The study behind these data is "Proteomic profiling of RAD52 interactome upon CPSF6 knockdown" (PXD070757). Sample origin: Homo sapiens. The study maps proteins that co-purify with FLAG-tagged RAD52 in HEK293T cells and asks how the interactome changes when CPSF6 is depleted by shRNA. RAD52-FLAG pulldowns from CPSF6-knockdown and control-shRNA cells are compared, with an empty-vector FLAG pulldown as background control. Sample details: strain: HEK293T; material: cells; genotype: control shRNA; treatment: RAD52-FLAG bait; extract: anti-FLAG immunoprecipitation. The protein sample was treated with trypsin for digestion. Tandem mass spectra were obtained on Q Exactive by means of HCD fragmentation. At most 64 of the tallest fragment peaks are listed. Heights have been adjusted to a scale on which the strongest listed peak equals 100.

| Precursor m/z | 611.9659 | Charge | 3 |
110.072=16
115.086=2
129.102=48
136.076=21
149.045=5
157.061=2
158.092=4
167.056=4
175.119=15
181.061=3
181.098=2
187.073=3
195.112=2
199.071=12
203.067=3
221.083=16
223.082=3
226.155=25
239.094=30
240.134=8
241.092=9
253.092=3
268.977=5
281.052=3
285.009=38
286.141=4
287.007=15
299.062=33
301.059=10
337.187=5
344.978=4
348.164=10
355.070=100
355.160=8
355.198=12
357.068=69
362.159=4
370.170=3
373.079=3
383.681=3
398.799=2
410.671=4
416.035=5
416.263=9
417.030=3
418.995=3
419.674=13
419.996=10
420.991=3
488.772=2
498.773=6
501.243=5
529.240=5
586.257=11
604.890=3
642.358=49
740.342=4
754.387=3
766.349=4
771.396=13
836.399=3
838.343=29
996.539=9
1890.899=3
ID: (cam)-RGEEGHDPKEPEQLR, tentative; else RGE(cam)EGHDPKEPEQLR, speculative; else RGEE(cam)GHDPKEPEQLR, speculative
Observed mass: 1832.876 Da
Matched peaks (first sequence):
- Imm-H, 110.072
- y1-17, 158.092
- y1, 175.119
- int(PKE-18), 337.187
- int(PEQ), 355.160
- int(PKE), 355.198
- b6^2, 362.159
- b7-18^2, 410.671
- y3, 416.263
- b7^2, 419.674
- y8^2, 498.773
- a4, 501.243
- b4, 529.240
- b5, 586.257
- y5, 642.358
- y6-17, 754.387
- y6, 771.396
- b7, 838.343
- y8, 996.539